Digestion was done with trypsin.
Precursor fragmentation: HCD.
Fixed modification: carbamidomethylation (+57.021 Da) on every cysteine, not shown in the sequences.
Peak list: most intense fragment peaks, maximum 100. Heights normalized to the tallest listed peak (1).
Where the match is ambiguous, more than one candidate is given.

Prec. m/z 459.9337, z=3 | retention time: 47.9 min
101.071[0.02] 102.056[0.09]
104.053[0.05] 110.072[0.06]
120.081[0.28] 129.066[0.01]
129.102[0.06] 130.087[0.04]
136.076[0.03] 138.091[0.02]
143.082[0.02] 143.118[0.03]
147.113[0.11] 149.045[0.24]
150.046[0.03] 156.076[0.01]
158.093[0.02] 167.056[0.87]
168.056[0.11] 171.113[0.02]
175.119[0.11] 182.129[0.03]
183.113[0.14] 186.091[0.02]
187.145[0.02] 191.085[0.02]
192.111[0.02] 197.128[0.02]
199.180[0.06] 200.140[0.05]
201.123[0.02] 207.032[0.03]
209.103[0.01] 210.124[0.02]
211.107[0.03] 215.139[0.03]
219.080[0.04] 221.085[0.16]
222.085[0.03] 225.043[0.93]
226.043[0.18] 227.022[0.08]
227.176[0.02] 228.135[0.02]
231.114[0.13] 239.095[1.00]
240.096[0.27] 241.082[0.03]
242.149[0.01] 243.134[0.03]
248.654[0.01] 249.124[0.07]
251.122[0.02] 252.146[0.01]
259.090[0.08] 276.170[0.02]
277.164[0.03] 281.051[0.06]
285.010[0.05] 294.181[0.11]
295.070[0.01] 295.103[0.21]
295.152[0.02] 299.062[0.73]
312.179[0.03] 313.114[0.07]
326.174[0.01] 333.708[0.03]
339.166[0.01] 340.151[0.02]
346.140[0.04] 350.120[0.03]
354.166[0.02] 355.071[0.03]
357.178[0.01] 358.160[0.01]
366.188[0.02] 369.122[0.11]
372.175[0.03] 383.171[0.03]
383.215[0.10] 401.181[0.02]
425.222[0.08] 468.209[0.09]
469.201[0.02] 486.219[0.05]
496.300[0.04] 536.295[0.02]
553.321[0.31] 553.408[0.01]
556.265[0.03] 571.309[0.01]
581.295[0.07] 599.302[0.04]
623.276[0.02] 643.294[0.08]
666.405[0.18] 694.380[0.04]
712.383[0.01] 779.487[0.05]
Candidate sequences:
1. QVEEIIIGIAHR: 0.99
Molecular formula: C61H104N18O18 | Mass error: +1.2 ppm | Measured neutral mass: 1376.779 Da | Residues whose order the peaks leave open: Q1-V2
Labelled peaks:
  101.071 a1
  102.056 Imm-E
  110.072 Imm-H
  158.093 y1-NH3
  175.119 y1
  192.111 y3^2+
  200.140 a2
  210.124 b2-H2O
  211.107 b2-NH3
  228.135 b2
  248.654 y4^2+
  277.164 y5^2+
  295.152 y2-NH3
  312.179 y2
  333.708 y6^2+
  339.166 b3-H2O
  340.151 b3-NH3
  357.178 b3
  366.188 y3-NH3
  383.215 y3
  468.209 b4-H2O
  486.219 b4
  496.300 y4
  536.295 y5-NH3
  553.321 y5
  571.309 a5
  581.295 b5-H2O
  599.302 b5
  666.405 y6
  694.380 b6-H2O
  712.383 b6
  779.487 y7